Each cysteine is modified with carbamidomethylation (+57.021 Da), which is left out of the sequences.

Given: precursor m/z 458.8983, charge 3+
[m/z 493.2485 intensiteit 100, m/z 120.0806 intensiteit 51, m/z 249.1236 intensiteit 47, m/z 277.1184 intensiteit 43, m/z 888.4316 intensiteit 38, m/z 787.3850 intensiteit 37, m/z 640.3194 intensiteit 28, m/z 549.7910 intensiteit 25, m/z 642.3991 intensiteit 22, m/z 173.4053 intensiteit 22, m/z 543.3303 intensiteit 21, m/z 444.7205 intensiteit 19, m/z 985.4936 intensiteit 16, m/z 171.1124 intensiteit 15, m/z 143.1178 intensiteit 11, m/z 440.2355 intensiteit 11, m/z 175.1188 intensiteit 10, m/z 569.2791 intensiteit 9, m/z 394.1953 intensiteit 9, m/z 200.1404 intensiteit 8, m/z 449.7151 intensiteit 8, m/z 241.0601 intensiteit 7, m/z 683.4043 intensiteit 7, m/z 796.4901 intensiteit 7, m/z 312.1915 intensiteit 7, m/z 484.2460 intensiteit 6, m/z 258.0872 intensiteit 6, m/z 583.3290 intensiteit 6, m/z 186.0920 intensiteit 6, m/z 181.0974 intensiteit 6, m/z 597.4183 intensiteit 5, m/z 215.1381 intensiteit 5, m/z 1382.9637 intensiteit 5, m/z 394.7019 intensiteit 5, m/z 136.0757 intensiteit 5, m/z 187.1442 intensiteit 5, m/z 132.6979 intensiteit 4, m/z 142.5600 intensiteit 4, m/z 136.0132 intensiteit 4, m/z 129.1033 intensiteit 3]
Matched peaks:
mz,ion
175.1188,y(1) +R
440.2355,y(3) +HQ
569.2791,y(4) +E
640.3194,y(5) +A
787.3850,y(6) +F
394.1953,y(6)(2+)
888.4316,y(7) +T
444.7205,y(7)(2+)
985.4936,y(8) +P
493.2485,y(8)(2+)
549.7910,y(9)(2+) +L
277.1184,b(2) +FE
484.2460,y(8)-H2O(2+)
249.1236,a(2)
312.1915,int(LPT)
120.0806,Imm-F
Call: FELPTFAEHQR - 0.99
Modifications: none
Molecular formula: C63H91N17O18
Monoisotopic mass: 1373.6728 Da
Intensity explained: 70%
Species: Ferrimicrobium acidiphilum
Precursor neutral mass: 1373.673 Da
Order taken from the database: F1-E2, H9-Q10

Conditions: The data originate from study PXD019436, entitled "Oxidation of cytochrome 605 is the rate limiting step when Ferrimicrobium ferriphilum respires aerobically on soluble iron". This sample is of Ferrimicrobium acidiphilum DSM 19497 origin. Recorded for this sample: strain: DSM 19497; material: cells. Proteins were digested with trypsin. Spectra from Orbitrap Fusion, fragmentation method HCD.